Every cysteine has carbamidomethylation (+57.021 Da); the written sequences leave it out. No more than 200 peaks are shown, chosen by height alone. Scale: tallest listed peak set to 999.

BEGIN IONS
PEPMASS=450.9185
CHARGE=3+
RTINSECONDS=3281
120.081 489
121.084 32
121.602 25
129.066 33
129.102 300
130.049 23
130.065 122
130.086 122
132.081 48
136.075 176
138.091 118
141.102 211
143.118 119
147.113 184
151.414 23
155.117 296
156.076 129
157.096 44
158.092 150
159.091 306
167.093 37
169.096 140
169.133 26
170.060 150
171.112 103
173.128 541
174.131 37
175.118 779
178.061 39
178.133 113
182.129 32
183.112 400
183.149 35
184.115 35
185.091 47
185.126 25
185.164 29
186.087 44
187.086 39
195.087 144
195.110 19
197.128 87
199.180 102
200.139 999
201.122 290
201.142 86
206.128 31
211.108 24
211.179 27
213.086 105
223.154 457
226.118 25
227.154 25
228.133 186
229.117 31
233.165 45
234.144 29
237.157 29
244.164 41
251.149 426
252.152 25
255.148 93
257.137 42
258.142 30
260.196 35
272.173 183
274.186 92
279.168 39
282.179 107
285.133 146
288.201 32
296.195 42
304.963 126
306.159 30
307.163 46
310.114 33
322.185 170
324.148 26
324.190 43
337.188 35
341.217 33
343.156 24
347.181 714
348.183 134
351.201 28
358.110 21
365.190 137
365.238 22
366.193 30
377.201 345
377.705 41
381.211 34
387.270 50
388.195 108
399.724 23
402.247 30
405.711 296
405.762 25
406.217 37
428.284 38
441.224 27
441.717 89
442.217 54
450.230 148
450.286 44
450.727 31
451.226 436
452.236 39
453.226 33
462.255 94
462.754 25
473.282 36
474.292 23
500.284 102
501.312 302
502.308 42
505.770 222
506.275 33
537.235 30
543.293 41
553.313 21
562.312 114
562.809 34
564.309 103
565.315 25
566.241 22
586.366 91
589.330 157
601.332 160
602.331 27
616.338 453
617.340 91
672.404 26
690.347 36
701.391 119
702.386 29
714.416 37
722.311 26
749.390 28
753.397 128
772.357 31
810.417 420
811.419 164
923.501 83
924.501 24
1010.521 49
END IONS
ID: NILSWTVVYQK [0.50]; or anything else [0.50]
Observed mass: 1349.734 Da
What each peak is:
200.139	a2
159.091	Imm-W
129.102	y1-18
505.770	y8^2
228.133	b2
147.113	y1
136.075	Imm-Y
130.086	y1-17
138.091	y2^2
562.312	y9^2
462.255	y7^2
201.142	a2 iso1
923.501	y7
1010.521	y8
324.190	b3-17
562.809	y9^2 iso1
341.217	b3
506.275	y8^2 iso1
462.754	y7^2 iso1
211.108	b2-17
924.501	y7 iso1
553.313	y9-18^2

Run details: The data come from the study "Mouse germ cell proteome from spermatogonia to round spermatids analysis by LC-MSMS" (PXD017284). Organism: Mus musculus. The sample: material: male germ cells; fraction: fraction 3. Cleavage enzyme: trypsin. The mass spectrometer used was Q Exactive HF, with HCD as the fragmentation method.